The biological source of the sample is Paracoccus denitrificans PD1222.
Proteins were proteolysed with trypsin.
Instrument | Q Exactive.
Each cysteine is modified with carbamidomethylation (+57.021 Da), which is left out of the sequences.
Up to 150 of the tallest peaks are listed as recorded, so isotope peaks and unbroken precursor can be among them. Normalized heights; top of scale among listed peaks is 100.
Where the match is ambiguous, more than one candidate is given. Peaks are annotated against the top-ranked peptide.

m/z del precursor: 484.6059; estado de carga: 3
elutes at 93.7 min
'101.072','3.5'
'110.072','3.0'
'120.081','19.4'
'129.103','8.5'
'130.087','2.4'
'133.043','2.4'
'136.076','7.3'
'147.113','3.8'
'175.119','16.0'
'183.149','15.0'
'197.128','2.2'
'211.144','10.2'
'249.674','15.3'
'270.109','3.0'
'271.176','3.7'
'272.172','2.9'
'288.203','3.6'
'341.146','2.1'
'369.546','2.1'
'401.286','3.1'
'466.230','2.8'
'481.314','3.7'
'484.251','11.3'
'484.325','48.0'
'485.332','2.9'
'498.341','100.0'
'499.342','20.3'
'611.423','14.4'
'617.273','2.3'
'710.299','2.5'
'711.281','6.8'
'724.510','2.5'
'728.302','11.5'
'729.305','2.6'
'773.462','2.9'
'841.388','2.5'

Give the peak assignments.
175.119 y1, 288.203 y2, 401.286 y3, 498.341 y4, 249.674 y4^2, 611.423 y5, 724.510 y6, 728.302 b7, 841.388 b8, 271.176 y2-NH3, 481.314 y4-NH3, 710.299 b7-H2O, 711.281 b7-NH3, 183.149 int LP-CO, 211.144 int LP, 270.109 int GPD, 341.146 int PDQ, 101.072 Imm-Q, 133.043 Imm-C(cam), 499.342 y4 13C, 729.305 b7 13C

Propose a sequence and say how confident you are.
{"IGCGPDQLLPIIR": "very strong, 99%"}

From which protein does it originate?
DUF4910 domain-containing protein (Pden_0089, A1AY62), residues 417 to 429.

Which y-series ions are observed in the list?
y1, y2, y3, y4, y5 and y6.

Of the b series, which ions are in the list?
b7 and b8.